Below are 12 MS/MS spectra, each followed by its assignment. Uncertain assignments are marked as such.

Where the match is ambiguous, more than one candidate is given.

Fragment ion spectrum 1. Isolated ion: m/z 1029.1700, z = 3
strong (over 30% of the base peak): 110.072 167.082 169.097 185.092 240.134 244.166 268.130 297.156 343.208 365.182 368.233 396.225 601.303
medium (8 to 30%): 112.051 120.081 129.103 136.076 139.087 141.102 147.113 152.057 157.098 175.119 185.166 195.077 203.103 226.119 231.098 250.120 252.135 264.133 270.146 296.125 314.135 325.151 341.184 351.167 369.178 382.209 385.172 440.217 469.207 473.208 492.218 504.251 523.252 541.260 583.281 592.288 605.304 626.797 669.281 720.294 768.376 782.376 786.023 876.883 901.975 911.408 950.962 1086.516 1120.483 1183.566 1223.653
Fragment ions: no ion series assigned
Sequence: no peptide assigned

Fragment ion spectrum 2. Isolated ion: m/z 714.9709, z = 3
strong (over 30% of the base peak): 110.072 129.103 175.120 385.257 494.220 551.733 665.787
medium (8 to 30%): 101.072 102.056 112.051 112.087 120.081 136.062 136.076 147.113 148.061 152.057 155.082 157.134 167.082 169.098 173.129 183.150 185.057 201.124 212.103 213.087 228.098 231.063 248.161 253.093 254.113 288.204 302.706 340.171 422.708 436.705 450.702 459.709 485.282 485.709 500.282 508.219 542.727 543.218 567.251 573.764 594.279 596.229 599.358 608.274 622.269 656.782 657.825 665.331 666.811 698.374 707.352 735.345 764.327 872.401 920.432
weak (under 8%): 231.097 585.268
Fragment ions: no ion series assigned
Sequence: none found

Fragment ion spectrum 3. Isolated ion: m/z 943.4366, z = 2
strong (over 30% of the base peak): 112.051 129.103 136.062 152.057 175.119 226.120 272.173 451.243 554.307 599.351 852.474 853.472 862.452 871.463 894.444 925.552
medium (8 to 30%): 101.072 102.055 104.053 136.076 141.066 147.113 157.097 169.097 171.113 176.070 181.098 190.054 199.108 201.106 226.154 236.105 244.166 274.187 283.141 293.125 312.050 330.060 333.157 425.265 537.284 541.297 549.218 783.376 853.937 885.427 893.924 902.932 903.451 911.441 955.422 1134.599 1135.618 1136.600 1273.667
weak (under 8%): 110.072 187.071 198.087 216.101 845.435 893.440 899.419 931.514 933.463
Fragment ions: no ion series assigned
Sequence: no reliable match

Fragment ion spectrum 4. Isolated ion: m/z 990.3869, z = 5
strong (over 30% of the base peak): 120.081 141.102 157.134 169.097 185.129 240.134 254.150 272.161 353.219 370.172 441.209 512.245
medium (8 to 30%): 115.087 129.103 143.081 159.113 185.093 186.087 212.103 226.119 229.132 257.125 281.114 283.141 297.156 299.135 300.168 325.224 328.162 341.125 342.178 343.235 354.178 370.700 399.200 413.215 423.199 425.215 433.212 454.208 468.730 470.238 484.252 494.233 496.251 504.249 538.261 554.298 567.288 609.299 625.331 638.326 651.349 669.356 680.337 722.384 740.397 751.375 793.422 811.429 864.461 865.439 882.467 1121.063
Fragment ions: no ion series assigned
Sequence: unknown

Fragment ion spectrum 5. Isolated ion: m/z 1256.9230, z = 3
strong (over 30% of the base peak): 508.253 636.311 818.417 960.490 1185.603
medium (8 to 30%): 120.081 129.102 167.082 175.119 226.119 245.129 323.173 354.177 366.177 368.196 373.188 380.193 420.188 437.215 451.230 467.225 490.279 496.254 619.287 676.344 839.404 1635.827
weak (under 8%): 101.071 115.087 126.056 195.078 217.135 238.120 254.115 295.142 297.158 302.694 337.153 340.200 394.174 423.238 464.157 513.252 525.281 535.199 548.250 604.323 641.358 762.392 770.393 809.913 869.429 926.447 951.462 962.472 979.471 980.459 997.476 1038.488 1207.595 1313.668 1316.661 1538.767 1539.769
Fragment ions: no ion series assigned
Sequence: no peptide assigned

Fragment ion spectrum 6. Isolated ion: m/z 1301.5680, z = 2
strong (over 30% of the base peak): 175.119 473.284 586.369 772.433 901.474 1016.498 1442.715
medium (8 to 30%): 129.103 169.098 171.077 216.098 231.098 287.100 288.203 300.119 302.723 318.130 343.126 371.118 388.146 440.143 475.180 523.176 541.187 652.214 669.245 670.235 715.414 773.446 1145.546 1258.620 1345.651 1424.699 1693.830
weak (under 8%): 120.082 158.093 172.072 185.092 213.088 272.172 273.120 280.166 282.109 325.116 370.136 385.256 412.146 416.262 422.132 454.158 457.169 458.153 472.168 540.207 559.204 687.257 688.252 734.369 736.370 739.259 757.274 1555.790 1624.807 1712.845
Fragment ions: no ion series assigned
Sequence: unassigned

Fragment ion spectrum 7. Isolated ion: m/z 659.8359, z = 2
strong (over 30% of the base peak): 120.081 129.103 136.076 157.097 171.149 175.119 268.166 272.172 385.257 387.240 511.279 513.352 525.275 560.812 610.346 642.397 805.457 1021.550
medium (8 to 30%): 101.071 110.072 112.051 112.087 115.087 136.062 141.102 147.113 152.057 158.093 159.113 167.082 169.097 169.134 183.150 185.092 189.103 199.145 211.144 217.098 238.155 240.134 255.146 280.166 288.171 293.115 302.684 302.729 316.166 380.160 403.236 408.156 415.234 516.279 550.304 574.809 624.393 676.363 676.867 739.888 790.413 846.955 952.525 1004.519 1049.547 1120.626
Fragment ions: no ion series assigned
Sequence: not identified

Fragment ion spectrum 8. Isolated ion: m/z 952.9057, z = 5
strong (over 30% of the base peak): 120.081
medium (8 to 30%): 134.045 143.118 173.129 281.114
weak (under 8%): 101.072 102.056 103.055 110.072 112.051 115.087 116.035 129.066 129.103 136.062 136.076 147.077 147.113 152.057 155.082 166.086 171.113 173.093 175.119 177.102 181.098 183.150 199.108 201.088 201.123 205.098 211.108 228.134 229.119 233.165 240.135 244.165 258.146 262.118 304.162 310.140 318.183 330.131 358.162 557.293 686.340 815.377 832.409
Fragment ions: no ion series assigned
Sequence: not identified

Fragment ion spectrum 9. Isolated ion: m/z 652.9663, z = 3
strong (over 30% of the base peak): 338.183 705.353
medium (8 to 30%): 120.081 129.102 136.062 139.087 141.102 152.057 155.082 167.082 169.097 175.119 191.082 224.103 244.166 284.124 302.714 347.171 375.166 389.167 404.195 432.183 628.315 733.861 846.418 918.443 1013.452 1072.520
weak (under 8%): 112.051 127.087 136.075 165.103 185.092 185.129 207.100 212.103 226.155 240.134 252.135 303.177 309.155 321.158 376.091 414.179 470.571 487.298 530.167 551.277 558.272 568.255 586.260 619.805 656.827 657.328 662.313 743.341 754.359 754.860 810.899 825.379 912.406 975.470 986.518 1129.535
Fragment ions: no ion series assigned
Sequence: unidentified

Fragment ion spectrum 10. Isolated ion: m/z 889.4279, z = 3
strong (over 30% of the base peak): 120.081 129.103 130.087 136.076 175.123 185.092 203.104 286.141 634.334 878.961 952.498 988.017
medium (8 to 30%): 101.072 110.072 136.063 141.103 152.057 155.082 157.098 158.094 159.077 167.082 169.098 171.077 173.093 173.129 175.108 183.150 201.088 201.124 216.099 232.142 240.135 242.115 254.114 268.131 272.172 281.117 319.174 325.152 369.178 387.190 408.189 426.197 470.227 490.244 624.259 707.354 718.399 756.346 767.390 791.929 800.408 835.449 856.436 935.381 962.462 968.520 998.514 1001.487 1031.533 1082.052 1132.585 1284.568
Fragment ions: no ion series assigned
Sequence: none found

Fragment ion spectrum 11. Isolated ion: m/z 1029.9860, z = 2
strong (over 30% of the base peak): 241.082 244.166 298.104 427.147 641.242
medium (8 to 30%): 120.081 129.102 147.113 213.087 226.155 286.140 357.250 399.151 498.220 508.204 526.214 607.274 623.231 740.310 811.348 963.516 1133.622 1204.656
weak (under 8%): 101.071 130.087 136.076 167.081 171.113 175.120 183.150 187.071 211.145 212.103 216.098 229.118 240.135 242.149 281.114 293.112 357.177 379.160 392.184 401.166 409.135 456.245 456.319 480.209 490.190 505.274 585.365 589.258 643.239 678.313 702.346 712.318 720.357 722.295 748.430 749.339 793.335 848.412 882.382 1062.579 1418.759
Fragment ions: no ion series assigned
Sequence: no peptide assigned

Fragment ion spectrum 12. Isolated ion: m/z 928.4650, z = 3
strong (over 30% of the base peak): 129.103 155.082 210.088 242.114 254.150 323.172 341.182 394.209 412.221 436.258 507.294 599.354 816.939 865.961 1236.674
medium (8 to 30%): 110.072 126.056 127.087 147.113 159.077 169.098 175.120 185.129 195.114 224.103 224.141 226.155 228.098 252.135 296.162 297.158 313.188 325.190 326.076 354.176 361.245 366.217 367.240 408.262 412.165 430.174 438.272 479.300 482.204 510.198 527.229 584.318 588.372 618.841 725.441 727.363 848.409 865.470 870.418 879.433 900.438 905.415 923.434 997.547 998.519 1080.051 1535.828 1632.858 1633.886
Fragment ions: no ion series assigned
Sequence: no confident match

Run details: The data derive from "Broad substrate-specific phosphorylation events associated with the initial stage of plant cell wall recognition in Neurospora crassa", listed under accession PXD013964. The sample is from Neurospora crassa. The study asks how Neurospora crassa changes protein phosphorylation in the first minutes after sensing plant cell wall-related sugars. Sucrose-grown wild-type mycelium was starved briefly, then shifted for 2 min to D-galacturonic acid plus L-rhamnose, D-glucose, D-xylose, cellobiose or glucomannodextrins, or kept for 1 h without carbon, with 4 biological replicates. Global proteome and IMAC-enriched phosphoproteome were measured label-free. enzyme=trypsin. What were the spectra measured on? Q Exactive.